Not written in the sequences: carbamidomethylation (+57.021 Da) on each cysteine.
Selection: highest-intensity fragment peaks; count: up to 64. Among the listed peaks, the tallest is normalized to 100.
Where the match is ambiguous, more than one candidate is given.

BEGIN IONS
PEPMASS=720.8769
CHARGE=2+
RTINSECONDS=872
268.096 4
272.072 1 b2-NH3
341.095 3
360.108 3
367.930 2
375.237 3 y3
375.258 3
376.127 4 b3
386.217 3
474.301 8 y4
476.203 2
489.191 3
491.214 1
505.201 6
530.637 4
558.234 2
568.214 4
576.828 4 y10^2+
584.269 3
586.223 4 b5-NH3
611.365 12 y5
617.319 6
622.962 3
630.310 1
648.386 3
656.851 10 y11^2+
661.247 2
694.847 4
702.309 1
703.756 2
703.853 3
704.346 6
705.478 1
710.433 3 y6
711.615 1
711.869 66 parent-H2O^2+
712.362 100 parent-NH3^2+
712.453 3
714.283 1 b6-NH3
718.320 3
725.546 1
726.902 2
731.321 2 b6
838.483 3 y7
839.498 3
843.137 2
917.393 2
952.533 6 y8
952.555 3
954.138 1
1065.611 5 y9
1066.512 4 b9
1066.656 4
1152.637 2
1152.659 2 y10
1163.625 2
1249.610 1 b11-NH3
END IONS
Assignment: QCSINQVHVLSR (confidence 0.99)
Calculated mass: 1439.7303 Da; Intensity explained: 69%; Bond coverage: 9 of 11; Neutral mass: 1439.739 Da; Order not shown by the fragments: L10-R12

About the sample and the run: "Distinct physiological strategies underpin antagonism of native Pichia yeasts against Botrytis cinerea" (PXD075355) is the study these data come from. The study covers Pichia kudriavzevii and Pichia kluyveri. The sample: material: cells from culture; treatment: mono-culture. Proteins were digested with trypsin. Instrument | timsTOF Pro.